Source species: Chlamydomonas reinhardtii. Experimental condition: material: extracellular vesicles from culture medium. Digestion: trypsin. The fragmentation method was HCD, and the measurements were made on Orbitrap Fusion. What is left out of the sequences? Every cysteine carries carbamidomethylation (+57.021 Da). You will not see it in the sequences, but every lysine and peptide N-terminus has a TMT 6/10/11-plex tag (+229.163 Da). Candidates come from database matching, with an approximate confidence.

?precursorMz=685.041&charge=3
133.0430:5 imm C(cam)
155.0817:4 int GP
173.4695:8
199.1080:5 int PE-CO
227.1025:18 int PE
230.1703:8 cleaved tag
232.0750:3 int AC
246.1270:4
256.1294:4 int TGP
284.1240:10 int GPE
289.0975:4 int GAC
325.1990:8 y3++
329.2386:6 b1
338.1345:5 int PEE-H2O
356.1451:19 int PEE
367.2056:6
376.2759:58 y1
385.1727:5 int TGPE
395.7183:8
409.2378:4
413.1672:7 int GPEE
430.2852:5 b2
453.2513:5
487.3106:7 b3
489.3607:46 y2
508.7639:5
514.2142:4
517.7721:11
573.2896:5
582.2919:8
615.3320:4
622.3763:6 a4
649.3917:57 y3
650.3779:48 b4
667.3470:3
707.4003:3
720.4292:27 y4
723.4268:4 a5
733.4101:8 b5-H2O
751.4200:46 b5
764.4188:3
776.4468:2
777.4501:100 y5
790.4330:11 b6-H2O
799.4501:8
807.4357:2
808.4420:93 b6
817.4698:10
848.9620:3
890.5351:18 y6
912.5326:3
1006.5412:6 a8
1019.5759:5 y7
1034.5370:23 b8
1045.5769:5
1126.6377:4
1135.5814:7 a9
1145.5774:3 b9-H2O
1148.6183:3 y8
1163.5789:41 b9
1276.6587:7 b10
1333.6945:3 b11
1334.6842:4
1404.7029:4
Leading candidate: VTGYTGPEELGACLK (99%)
Formula: C85[13C]8H151N19[15N]2O28S | Share of listed intensity explained: 85% | Backbone bonds with an ion: 14 of 14 | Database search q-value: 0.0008 | Organism: Chlamydomonas reinhardtii | Precursor neutral mass: 2052.101 Da